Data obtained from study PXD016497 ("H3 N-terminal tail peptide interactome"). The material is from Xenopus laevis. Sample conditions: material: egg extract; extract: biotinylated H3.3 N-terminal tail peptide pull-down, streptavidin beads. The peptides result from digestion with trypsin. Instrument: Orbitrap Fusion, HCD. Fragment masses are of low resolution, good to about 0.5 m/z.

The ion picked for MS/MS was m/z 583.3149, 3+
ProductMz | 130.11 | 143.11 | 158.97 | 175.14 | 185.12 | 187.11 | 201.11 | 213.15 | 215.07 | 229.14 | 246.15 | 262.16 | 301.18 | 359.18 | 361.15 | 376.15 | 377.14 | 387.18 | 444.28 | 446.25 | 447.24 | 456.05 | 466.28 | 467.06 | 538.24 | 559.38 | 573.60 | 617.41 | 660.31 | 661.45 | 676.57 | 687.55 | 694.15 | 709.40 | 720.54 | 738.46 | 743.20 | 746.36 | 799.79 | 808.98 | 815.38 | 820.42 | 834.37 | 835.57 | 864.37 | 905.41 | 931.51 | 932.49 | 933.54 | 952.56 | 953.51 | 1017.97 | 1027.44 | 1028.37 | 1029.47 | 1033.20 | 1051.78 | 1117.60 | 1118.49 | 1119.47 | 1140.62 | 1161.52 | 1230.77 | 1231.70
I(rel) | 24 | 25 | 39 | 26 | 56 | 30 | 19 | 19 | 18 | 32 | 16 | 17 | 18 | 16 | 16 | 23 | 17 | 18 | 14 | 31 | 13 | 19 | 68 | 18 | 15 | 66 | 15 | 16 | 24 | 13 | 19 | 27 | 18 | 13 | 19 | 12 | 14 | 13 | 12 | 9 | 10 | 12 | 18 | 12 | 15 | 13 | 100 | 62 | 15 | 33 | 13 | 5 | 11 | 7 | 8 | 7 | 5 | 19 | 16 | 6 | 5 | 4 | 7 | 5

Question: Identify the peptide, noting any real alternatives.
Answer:
- AANNFLWPFKLSSPR - confident

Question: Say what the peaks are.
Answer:
y8	931.51
y8^2	466.28
y5	559.38
y8 13C	932.49
imm(W)	158.97
a3	229.14
y4	446.25
y6	687.55
y1	175.14
b2	143.11
y9	1117.60
y7	834.37
y9 13C	1118.49
y3	359.18
y4 13C	447.24
y12^2	746.36
y10	1230.77
y10 13C	1231.70

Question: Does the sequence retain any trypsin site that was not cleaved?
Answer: 1 in total, after K10.

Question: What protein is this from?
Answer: Large ribosomal subunit protein uL30 (rpl7.L, Q3B8I3), residues 201 to 215; it is shared, with other genes numbering 2.